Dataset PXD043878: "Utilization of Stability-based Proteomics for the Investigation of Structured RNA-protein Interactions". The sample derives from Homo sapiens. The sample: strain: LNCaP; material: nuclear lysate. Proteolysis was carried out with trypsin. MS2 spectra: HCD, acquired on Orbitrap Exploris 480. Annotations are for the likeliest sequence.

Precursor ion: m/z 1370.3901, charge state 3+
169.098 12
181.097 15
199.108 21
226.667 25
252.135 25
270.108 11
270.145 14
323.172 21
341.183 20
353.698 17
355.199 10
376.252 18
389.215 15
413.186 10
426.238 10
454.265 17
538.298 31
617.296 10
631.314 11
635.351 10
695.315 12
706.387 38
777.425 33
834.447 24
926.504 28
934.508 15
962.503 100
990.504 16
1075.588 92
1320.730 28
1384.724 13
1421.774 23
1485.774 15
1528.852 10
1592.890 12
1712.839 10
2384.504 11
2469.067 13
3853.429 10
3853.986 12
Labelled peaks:
| m/z | ion |
|---|---|
| 169.098 | int. PA |
| 181.097 | int. PT-18 |
| 199.108 | int. PT |
| 252.135 | int. PAT-18 |
| 270.108 | int. PDG |
| 270.145 | int. PAT |
| 341.183 | int. PATA |
| 376.252 | b(1) |
| 454.265 | int. PATAL |
| 631.314 | y(6)-64 |
| 635.351 | b(3) |
| 695.315 | y(6) |
| 706.387 | b(4) |
| 777.425 | b(5) |
| 834.447 | b(6) |
| 926.504 | y(9)-64 |
| 934.508 | a(7) |
| 962.503 | b(7) |
| 990.504 | y(9) |
| 1075.588 | b(8) |
| 1320.730 | y(13)-64 |
| 1384.724 | y(13) |
| 1421.774 | y(14)-64 |
| 1485.774 | y(14) |
| 1528.852 | b(13) |
Match: [TMTpro]-AMQAAGQIPATALLPTMTPDGLAVTPTPVPVVGSQM[Oxidation]TR 0.90
Theoretical neutral mass: 4108.1695 Da
Intensity explained: 74%
Bond coverage: 12 of 37
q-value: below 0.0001
Species: Homo sapiens
Neutral mass: 4108.148 Da